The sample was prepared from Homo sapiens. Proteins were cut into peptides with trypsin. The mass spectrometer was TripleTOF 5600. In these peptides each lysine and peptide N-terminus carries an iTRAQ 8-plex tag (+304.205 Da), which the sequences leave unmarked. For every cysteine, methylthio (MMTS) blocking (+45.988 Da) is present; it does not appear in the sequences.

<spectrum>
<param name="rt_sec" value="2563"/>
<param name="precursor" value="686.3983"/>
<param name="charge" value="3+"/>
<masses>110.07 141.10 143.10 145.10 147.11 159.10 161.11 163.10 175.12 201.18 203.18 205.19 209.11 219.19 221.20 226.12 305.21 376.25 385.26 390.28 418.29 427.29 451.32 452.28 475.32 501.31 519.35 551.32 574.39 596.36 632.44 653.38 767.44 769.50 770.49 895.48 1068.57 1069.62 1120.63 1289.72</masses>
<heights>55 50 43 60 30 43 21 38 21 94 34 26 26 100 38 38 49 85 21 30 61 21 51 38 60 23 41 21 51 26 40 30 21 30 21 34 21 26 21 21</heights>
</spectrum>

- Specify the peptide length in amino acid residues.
  The peptide is 16 residues long.

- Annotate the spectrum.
  - b4-18^2, 376.25
- immonium H, 110.07
- b2, 519.35
- b3, 632.44
- y6, 653.38
- b4, 769.50
- y5, 596.36
- y1, 175.12
- b4^2, 385.26
- y10, 1120.63

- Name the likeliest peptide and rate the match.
  1. LTIHAPPQELGPPVQR (0.99)

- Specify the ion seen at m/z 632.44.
  m/z: 632.44 | Ion: b3 | Description: the first 3 residues (LTI), charge 1+